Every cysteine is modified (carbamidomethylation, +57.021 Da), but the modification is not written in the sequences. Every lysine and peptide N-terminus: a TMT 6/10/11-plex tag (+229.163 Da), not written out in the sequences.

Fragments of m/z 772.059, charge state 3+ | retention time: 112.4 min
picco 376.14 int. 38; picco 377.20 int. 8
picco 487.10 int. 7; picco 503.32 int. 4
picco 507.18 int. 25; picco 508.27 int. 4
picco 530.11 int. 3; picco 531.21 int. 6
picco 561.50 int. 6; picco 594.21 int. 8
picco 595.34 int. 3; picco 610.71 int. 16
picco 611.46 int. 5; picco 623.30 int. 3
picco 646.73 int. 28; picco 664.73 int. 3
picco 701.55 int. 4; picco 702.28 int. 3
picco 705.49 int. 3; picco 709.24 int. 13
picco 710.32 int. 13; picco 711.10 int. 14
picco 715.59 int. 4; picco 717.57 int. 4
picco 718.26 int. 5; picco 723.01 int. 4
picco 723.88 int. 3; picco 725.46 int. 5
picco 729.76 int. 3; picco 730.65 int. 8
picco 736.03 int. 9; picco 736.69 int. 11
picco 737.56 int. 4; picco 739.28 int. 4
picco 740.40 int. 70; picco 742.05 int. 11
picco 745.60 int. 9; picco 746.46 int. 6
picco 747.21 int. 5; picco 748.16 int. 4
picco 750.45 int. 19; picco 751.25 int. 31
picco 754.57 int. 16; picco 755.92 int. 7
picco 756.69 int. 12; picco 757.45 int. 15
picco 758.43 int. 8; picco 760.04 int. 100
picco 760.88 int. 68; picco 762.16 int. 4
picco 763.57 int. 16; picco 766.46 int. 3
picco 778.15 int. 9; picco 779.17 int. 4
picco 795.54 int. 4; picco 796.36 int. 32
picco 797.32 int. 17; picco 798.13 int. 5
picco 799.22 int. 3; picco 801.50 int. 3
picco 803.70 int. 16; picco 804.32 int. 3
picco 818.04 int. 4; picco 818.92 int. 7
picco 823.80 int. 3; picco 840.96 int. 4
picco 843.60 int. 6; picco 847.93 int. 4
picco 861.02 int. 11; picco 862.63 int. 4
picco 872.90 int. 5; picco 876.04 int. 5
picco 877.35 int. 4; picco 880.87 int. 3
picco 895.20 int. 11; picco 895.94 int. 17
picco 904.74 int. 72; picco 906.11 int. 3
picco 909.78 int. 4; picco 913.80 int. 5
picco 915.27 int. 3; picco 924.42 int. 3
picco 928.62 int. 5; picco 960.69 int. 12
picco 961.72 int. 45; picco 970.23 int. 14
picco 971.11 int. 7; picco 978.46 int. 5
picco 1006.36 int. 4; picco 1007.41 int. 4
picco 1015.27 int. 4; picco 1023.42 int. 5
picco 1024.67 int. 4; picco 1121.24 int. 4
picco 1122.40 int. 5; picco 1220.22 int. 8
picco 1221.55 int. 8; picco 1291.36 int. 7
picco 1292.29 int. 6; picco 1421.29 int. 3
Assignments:
* 376.14 = y1 +K
* 507.18 = y2 +M
* 594.21 = y3 +S
* 709.24 = y4 +D
* 796.36 = y5 +S
* 1023.42 = y7 +QV
* 736.69 = y11^2+
* 913.80 = y14^2+ +LQN
* 610.71 = b8^2+
* 760.04 = b11^2+ +AQV
* 803.70 = b12^2+ +S
* 861.02 = b13^2+ +D
* 904.74 = b14^2+ +S
* 877.35 = y6-18
* 751.25 = b11-18^2+
* 377.20 = y1 M+1
* 508.27 = y2 M+1
* 595.34 = y3 M+1
* 797.32 = y5 M+1
Interpretation: EELQNYDVAQVSDSMK
Confidence in the match: very strong
Formula: C93[13C]8H162N22[15N]2O35S
Theoretical neutral mass: 2313.1564 Da
Source protein: Protein ecdysoneless homolog (Ecd, Q9CS74)

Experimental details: Organisms in this study: Homo sapiens and Mus musculus. Sample conditions: material: hippocampus; tmt channels: Ubqln2 knockout and wild type littermates mixed; method: TMT10-plex SPS-MS3, Orbitrap Fusion; fraction: 10. The protease used was trypsin. Note that fragmentation was by CID. Low-resolution MS/MS; allow 0.5 m/z on fragment masses.